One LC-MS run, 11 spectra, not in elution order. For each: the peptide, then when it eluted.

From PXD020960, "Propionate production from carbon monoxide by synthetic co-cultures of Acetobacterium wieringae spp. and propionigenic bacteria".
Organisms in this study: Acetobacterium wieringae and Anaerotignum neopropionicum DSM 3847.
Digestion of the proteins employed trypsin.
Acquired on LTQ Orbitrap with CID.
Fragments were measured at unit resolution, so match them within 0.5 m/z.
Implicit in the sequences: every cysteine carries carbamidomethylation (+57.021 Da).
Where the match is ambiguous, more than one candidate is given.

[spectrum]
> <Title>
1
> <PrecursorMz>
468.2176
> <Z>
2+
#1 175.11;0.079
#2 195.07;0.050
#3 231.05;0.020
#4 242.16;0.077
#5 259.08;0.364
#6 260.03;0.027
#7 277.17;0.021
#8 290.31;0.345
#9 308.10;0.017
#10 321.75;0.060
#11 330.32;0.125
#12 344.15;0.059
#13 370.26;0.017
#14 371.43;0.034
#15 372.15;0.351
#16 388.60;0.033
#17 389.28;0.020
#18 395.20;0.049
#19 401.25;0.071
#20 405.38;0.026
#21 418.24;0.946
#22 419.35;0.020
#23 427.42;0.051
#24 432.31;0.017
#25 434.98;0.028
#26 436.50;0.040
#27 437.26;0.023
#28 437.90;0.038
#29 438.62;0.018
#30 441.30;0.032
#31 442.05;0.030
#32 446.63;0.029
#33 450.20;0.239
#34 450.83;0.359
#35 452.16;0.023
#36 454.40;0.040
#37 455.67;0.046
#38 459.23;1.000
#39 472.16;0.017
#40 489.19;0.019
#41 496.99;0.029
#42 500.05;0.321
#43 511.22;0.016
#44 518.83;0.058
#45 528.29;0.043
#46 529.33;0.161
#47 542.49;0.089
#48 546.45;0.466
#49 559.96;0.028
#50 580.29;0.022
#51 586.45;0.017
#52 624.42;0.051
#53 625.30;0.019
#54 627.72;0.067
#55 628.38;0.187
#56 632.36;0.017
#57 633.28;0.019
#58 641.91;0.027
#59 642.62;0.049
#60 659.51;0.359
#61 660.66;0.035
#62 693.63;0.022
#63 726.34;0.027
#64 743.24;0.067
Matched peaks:
  175.11 y1 +R
  290.31 y2 +D
  418.24 y3 +Q
  546.45 y4 +Q
  659.51 y5 +L
  330.32 y5 2+
  277.17 b2 +EM[Oxidation]
  528.29 y4-H2O
  529.33 y4-NH3
  259.08 b2-H2O
  372.15 b3-H2O
  628.38 b5-H2O
  459.23 precursor-H2O 2+
  419.35 y3 isotope
  660.66 y5 isotope
Putative IDs:
1. EM[Oxidation]LQQDR (99%)
Elution time: 8.2 minutes

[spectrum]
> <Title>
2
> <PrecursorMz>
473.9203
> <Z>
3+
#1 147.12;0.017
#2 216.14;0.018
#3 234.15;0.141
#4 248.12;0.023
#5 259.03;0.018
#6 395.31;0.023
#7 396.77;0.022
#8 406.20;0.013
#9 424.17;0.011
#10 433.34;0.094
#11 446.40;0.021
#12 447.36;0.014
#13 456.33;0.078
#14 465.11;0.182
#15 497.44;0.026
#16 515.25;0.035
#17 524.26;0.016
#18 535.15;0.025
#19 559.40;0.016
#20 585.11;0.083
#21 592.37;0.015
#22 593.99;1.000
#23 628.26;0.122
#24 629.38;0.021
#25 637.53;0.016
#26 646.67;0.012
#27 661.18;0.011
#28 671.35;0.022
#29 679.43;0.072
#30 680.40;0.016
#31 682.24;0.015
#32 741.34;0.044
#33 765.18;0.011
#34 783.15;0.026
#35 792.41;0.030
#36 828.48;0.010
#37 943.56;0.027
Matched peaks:
  147.12 y1 +K
  234.15 y2 +S
  679.43 y6
  792.41 y7 +I
  396.77 y7 2+
  515.25 b5
  628.26 b6 +I
  741.34 b7 +I
  828.48 b8 +S
  943.56 b9 +D
  593.99 b11 2+ +KD
  585.11 b11-H2O 2+ or b11-NH3 2+
  629.38 b6 isotope
  680.40 y6 isotope
Putative IDs:
1. RGEATIISDKDSK (99%)
Elution time: 11.1 minutes

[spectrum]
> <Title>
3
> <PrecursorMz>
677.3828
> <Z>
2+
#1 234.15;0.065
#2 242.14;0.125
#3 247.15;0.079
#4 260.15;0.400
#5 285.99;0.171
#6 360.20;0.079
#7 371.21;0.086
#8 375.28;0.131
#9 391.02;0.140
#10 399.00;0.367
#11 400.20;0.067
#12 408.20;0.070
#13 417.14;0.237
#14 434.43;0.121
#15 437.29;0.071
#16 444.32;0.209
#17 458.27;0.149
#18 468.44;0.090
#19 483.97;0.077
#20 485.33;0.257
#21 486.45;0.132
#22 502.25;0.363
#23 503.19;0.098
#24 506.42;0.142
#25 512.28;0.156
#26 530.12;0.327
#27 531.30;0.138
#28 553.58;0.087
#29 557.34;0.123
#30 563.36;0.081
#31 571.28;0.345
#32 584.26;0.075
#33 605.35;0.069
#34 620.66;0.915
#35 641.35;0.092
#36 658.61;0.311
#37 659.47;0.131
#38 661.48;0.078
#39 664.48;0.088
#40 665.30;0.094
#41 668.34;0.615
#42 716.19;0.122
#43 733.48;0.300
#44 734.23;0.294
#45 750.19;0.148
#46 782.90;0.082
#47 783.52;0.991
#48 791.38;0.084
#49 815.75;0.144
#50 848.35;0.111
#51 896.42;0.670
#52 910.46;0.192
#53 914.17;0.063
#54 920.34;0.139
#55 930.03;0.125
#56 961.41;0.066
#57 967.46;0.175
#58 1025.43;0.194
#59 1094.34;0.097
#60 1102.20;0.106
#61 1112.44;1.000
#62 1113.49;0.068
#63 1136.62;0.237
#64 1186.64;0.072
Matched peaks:
  444.32 y4
  557.34 y5 +L
  783.52 y7 +PE
  896.42 y8 +L
  1025.43 y9 +E
  1112.44 y10 +S
  620.66 y11 2+ +K
  242.14 b2 +IK
  458.27 b4 +SE
  571.28 b5 +L
  910.46 b8 +PEL
  1136.62 b10 +PE
  1113.49 y10 isotope
Putative IDs:
1. IKSELPELPEAK (99%)
Elution time: 22.9 minutes

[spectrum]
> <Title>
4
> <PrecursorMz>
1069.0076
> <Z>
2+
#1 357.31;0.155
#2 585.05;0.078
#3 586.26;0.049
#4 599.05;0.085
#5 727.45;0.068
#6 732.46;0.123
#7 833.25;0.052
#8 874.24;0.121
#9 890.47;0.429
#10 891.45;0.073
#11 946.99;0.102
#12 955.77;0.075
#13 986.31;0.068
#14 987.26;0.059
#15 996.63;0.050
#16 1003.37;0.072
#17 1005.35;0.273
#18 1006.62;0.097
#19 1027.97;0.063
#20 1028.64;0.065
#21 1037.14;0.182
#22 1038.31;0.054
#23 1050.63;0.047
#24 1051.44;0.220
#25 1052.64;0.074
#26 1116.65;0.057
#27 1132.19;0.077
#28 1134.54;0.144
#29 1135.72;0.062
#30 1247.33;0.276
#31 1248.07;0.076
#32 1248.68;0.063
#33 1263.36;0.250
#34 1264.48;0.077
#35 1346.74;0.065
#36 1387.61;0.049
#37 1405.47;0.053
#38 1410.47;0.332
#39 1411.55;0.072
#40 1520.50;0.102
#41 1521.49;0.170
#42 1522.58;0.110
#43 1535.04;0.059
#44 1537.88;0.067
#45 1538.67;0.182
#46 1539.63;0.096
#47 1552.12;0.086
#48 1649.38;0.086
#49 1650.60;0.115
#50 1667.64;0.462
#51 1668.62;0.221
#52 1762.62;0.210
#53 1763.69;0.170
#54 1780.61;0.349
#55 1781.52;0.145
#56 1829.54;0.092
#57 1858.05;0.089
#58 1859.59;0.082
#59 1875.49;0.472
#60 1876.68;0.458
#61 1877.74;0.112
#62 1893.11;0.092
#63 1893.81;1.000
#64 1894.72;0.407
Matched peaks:
  357.31 y3 +LPK
  585.05 y5 +DL
  732.46 y6 +F
  833.25 y7 +T
  890.47 y8 +G
  1005.35 y9 +D
  1134.54 y10 +E
  1263.36 y11 +E
  1410.47 y12 +M[Oxidation]
  1538.67 y13 +Q
  1667.64 y14 +E
  599.05 b5
  727.45 b6 +Q
  874.24 b7 +M[Oxidation]
  1003.37 b8 +E
  1132.19 b9 +E
  1247.33 b10 +D
  1405.47 b12 +GT
  1893.81 b16
  1116.65 y10-H2O
  1520.50 y13-H2O
  1521.49 y13-NH3
  986.31 b8-NH3
  1387.61 b12-H2O
  1650.60 b14-NH3 or y14-NH3
  1762.62 b15-H2O or y15-H2O
  1780.61 y15 or b15
  891.45 y8 isotope
  1135.72 y10 isotope
  1264.48 y11 isotope
  1411.55 y12 isotope
  1522.58 y13-NH3 isotope
  1539.63 y13 isotope
  1668.62 y14 isotope
  1894.72 b16 isotope
Putative IDs:
1. LNELEQM[Oxidation]EEDGTFDLLPK (99%)
Elution time: 38.7 minutes

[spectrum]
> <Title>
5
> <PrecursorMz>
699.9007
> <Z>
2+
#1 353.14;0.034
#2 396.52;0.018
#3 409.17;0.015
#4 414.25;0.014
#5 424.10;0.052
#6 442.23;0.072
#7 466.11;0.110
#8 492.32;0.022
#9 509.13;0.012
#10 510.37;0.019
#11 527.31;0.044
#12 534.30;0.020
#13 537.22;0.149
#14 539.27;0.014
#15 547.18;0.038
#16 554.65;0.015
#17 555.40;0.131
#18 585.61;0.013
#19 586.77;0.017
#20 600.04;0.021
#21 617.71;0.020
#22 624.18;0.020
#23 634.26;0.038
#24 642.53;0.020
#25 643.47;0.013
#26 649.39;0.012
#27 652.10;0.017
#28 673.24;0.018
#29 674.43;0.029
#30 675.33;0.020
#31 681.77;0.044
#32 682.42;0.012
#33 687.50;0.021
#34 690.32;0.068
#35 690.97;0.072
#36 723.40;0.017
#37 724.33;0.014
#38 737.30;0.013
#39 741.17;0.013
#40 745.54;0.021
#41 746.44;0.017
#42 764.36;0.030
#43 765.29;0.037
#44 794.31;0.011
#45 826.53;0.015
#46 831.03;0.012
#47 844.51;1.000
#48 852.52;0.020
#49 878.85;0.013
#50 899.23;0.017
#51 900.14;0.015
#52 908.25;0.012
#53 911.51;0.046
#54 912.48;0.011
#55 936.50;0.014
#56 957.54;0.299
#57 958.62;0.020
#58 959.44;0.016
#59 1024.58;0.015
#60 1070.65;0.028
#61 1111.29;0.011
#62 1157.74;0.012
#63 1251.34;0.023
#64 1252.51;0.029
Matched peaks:
  547.18 y6
  844.51 y9 +PIS
  957.54 y10 +I
  1070.65 y11 +I
  442.23 b5
  555.40 b6 +I
  765.29 b8 +PI
  1252.51 b14
  424.10 b5-H2O
  537.22 b6-H2O
  527.31 a6
  690.97 precursor-H2O 2+
  958.62 y10 isotope
Putative IDs:
1. LGASIIPISGGNTAK (99%)
Elution time: 26.8 minutes

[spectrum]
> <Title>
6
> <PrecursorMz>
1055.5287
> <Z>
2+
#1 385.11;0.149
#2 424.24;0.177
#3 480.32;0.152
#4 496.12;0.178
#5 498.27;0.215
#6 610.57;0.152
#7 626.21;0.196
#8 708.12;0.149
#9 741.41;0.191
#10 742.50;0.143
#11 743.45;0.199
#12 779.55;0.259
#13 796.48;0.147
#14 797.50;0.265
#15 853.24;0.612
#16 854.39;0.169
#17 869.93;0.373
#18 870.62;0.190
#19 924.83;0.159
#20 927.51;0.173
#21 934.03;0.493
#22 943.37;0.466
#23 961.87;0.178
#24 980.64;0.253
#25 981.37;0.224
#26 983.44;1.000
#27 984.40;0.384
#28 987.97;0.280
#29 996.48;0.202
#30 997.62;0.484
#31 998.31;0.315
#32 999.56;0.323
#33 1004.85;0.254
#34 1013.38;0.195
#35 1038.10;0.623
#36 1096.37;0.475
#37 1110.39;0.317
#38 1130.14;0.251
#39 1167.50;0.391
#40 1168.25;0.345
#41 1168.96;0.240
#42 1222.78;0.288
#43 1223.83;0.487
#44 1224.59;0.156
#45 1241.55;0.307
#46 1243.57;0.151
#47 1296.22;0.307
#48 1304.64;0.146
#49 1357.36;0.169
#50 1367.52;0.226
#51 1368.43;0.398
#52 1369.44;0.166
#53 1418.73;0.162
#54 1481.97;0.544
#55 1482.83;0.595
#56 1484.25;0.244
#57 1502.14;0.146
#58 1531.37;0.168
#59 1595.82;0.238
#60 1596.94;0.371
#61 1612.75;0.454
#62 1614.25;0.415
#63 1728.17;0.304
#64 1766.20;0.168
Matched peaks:
  480.32 y4
  983.44 y8
  1096.37 y9 +L
  1167.50 y10 +A
  1296.22 y11 +E
  1367.52 y12 +A
  1482.83 y13 +D
  1595.82 y14 +I
  934.03 y17 2+ +TGI
  743.45 b7
  943.37 b9 +AE
  1368.43 b13
  385.11 b4-NH3
  498.27 b5-NH3
  1612.75 b15-H2O
  984.40 y8 isotope
  1369.44 b13 isotope
Putative IDs:
1. QDTGIIDAEALIQYVDSMK (99%)
Elution time: 55.3 minutes

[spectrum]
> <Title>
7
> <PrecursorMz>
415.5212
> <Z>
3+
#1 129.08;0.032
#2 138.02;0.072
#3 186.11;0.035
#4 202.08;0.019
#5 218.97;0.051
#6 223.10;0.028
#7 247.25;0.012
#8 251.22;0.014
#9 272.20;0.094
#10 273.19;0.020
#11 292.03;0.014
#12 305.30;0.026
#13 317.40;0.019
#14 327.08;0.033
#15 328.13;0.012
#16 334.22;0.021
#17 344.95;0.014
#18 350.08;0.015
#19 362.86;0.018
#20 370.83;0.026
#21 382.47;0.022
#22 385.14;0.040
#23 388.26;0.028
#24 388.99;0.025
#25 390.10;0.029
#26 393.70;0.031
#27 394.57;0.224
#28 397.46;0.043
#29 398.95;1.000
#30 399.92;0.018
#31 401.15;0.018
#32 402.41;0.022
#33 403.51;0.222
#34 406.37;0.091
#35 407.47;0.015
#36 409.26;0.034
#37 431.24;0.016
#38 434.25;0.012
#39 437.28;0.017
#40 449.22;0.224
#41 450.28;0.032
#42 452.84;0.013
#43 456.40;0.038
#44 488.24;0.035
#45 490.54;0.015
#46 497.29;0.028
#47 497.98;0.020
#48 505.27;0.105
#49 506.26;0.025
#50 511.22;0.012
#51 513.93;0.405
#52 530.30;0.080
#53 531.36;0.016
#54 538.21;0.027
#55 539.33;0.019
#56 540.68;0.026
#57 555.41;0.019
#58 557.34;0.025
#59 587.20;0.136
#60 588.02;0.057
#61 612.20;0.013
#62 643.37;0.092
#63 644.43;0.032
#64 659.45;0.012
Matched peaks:
  305.30 y3 +TGK
  505.27 y5 +AE
  398.95 y7 2+ +YK
  456.40 y8 2+ +D
  513.93 y9 2+ +D
  587.20 y10 2+ +M[Oxidation]
  218.97 b2 +AM[Oxidation]
  334.22 b3 +D
  449.22 b4 +D
  370.83 b6 2+ +YK
  406.37 b7 2+ +A
  450.28 b4 isotope
  506.26 y5 isotope
Putative IDs:
1. AM[Oxidation]DDYKAETGK (99%)
Elution time: 8.3 minutes

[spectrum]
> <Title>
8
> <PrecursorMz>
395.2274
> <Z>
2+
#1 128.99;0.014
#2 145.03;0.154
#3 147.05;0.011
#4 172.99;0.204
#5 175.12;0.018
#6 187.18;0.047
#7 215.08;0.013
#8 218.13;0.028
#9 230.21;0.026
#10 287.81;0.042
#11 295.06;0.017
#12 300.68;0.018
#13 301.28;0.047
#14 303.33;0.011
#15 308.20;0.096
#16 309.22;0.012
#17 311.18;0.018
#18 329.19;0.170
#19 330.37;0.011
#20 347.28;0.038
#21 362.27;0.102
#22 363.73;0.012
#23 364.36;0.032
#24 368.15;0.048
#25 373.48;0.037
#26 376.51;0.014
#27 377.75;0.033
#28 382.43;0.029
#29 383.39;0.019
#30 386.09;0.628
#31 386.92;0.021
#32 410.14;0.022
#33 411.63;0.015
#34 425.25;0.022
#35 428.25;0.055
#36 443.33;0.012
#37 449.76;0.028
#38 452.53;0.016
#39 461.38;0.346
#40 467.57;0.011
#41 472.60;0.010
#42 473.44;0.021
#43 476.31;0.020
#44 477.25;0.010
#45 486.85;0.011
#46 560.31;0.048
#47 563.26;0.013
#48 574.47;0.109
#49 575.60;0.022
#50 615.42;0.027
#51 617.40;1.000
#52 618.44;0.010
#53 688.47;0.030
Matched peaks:
  362.27 y4
  461.38 y5 +V
  560.31 y6 +V
  617.40 y7 +G
  688.47 y8 +A
  172.99 b2 +TA
  230.21 b3 +G
  329.19 b4 +V
  428.25 b5 +V
  187.18 y2-NH3
  145.03 a2
  615.42 a8
  386.09 precursor-H2O 2+
  618.44 y7 isotope
Putative IDs:
1. TAGVVGTGK (99%)
Elution time: 9.0 minutes

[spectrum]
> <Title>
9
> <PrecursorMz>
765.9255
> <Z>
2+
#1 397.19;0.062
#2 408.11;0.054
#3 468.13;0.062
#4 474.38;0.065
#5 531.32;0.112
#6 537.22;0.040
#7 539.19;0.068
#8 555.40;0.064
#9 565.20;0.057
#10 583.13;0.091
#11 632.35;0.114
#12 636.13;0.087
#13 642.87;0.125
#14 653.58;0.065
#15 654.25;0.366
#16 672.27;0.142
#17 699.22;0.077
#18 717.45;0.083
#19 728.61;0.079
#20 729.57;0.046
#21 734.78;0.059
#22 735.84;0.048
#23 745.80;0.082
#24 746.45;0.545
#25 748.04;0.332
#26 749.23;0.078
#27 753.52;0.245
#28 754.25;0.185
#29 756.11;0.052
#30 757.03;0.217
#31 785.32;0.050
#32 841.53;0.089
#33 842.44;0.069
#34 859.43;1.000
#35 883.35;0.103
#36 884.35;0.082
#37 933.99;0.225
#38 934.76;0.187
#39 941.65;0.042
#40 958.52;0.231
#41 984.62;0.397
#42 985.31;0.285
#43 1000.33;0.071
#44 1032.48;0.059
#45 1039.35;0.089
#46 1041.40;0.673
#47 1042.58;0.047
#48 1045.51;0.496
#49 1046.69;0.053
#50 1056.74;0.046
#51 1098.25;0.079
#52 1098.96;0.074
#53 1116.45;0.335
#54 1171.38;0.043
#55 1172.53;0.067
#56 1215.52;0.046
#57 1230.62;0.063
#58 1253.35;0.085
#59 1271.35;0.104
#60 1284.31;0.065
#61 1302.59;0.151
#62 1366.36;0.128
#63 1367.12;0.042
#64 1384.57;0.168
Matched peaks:
  474.38 y4
  531.32 y5 +G
  632.35 y6 +T
  746.45 y7 +N
  859.43 y8 +L
  958.52 y9 +V
  1045.51 y10 +S
  1116.45 y11 +A
  1215.52 y12 +V
  1302.59 y13 +S
  672.27 b7
  785.32 b8 +L
  1000.33 b10 +NT
  1172.53 b12 +GD
  1271.35 b13 +V
  1384.57 b14 +L
  841.53 y8-H2O
  642.87 y13-H2O 2+
  397.19 b4-H2O
  468.13 b5-H2O
  555.40 b6-H2O
  654.25 b7-H2O
  1039.35 b11-H2O
  757.03 precursor-H2O 2+
  1046.69 y10 isotope
Putative IDs:
1. VESVASVLNTGDVLK (99%)
Elution time: 34.8 minutes

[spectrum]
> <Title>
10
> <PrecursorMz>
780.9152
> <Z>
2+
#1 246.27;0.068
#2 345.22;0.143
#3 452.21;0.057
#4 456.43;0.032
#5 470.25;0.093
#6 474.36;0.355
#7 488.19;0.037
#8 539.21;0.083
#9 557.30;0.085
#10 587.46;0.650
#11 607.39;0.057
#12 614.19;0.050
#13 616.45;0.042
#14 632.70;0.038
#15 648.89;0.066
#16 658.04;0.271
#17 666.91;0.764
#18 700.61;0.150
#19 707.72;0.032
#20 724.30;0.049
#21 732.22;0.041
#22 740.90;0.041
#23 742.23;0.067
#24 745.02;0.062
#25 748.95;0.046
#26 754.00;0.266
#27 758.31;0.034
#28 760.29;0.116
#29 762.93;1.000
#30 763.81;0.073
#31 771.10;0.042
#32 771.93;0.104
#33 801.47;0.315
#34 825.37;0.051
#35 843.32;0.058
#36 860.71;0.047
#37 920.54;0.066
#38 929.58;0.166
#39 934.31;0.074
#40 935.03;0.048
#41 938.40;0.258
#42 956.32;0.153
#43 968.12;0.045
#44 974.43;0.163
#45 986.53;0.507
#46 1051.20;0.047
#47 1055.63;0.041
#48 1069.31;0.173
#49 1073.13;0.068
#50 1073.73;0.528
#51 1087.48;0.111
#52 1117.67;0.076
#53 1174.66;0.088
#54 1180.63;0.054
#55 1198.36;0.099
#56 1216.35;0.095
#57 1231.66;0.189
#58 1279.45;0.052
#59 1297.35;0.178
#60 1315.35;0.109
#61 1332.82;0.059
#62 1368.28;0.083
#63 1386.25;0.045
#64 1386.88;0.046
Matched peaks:
  246.27 y2 +AR
  345.22 y3 +V
  474.36 y4 +E
  587.46 y5 +L
  700.61 y6 +I
  801.47 y7 +T
  929.58 y8 +Q
  986.53 y9 +G
  1073.73 y10 +S
  1174.66 y11 +T
  1231.66 y12 +G
  616.45 y12 2+
  1332.82 y13 +T
  666.91 y13 2+
  488.19 b5
  760.29 b8 +SGQ
  974.43 b10 +TI
  1087.48 b11 +L
  1216.35 b12 +E
  1386.88 b14 +VA
  1055.63 y10-H2O
  658.04 y13-H2O 2+
  470.25 b5-H2O
  557.30 b6-H2O
  614.19 b7-H2O
  742.23 b8-H2O
  843.32 b9-H2O
  956.32 b10-H2O
  771.93 precursor-H2O 2+
Putative IDs:
1. EVTGTSGQTILEVAR (99%)
Elution time: 25.8 minutes

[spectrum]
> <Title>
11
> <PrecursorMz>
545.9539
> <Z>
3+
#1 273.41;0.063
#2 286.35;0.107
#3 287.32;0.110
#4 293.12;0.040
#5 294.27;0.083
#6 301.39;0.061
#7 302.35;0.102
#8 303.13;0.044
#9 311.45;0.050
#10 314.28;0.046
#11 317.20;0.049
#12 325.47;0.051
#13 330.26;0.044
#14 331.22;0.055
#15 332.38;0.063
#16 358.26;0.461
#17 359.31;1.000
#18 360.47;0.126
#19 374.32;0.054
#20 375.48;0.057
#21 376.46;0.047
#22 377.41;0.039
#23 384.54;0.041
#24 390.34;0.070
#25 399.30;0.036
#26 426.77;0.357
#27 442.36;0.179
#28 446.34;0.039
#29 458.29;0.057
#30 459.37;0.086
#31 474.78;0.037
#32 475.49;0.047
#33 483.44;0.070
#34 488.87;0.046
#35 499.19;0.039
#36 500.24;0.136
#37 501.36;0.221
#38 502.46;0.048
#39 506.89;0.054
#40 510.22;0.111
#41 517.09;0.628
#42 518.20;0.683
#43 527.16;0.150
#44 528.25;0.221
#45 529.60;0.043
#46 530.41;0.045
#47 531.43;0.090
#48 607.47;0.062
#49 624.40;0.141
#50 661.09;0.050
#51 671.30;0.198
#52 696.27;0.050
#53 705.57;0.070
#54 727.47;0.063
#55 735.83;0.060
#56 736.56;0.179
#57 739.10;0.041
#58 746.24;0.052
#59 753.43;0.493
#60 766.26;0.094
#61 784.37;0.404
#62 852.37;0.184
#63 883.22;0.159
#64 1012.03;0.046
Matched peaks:
  294.27 y2 +FK
  510.22 y4 +SE
  624.40 y5 +N
  753.43 y6 +E
  852.37 y7 +V
  426.77 y7 2+
  483.44 y8 2+ +I
  671.30 b6
  784.37 b7 +I
  442.36 b8 2+ +V
  506.89 b9 2+ +E
  736.56 b13-H2O 2+
Putative IDs:
1. LIDLSEIVENSEFK (99%)
Elution time: 46.8 minutes